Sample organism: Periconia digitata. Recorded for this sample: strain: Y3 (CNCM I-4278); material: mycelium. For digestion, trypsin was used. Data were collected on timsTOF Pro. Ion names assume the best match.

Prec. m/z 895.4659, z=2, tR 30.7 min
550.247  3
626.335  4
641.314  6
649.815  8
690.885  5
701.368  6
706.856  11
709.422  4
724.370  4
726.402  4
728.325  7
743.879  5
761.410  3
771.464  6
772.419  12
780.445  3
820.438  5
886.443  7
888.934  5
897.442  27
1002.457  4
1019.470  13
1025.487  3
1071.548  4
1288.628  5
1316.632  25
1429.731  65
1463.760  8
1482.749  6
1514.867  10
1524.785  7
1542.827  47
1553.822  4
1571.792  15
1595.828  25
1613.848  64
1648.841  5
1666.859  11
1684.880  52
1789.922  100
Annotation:
550.247,b10-NH3++
649.815,b12-H2O++
706.856,b13-NH3++
771.464,y8
1002.457,b9-NH3
1019.470,b9
1316.632,b12
1429.731,b13
1524.785,b14-H2O
1542.827,b14
1595.828,b15-H2O
1613.848,b15
1666.859,b16-H2O
1684.880,b16
1789.922,precursor
Possible identities:
#1 YKPQDATTNPSLILAAS (favoured)
Neutral mass: 1788.917 Da